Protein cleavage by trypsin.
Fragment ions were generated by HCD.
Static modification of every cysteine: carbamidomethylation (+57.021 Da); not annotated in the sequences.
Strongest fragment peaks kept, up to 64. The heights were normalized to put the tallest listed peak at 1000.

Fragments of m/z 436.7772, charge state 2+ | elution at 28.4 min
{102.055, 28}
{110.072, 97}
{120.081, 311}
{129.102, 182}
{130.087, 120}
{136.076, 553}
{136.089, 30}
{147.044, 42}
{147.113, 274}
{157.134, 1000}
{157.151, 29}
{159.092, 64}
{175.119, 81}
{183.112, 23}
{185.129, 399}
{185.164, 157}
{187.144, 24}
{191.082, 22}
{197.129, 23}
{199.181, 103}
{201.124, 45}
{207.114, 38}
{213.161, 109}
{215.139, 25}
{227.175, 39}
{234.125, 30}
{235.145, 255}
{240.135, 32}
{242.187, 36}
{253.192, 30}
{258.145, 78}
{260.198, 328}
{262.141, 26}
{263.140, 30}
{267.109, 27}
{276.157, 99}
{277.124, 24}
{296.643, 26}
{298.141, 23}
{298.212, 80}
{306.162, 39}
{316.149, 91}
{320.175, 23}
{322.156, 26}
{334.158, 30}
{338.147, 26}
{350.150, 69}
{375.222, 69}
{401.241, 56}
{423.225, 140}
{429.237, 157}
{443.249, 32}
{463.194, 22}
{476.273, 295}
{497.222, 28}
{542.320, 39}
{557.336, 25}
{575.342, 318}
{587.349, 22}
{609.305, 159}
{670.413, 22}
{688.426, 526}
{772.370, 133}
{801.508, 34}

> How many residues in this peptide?
Residues: 8.

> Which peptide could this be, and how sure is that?
ALLVTDIK
Match confidence: confident

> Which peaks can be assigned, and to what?
157.134	a2+
688.426	y6+
185.129	b2+
260.198	y2+
575.342	y5+
476.273	y4+
147.113	y1+
129.102	y1-H2O+
429.237	internal-LVTD
185.164	internal-LV-CO
130.087	y1-NH3+
213.161	internal-LV
199.181	internal-LL-CO
316.149	internal-VTD
298.212	b3+
375.222	y3+
201.124	internal-VT
227.175	internal-LL
242.187	y2-H2O+
801.508	y7+
557.336	y5-H2O+
298.141	internal-VTD-H2O
183.112	internal-VT-H2O
670.413	y6-H2O+

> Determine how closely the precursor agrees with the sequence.
The calculated m/z equals 436.7762; accordingly, the error equals +2.3 ppm.

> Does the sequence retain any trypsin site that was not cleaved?
No missed cleavages.

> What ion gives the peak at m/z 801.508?
Peak m/z 801.508 -> y7+: the last 7 residues (LLVTDIK), charge 1+.